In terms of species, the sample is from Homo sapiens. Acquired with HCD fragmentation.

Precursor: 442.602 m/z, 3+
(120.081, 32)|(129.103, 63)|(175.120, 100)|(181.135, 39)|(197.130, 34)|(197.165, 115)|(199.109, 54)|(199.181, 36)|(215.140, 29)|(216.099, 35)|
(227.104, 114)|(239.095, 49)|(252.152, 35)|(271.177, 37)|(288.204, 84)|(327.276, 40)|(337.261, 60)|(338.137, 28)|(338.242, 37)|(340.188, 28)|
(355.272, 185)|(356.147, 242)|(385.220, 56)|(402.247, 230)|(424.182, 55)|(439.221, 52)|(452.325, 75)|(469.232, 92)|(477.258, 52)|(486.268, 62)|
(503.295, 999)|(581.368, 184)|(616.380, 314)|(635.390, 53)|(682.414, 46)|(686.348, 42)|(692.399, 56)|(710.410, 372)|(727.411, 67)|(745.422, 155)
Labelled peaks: 175.120 -> y1 +R | 288.204 -> y2 +L | 402.247 -> y3 +N | 503.295 -> y4 +T | 252.152 -> y4++ | 616.380 -> y5 +I | 745.422 -> y6 +E | 486.268 -> y8++ +PE | 355.272 -> b3 +KIL | 452.325 -> b4 +P | 581.368 -> b5 +E | 710.410 -> b6 +E | 271.177 -> y2-NH3 | 385.220 -> y3-NH3 | 727.411 -> y6-H2O | 477.258 -> y8-H2O++ | 337.261 -> b3-H2O | 338.242 -> b3-NH3 | 692.399 -> b6-H2O | 327.276 -> a3 | 682.414 -> a6 | 197.130 -> int. IT-H2O | 199.109 -> int. PE-CO | 215.140 -> int. IT | 216.099 -> int. TN | 227.104 -> int. PE | 338.137 -> int. PEE-H2O | 340.188 -> int. LPE | 356.147 -> int. PEE | 469.232 -> int. LPEE
Hits:
#1 KILPEEITNLR, 99%
PTMs: none; Theoretical neutral mass: 1324.7715 Da; Share of listed intensity explained: 88%; Source protein: Leucine-rich repeat-containing protein 40 (LRRC40, Q9H9A6); Protein positions: 141-151; Neutral mass: 1324.784 Da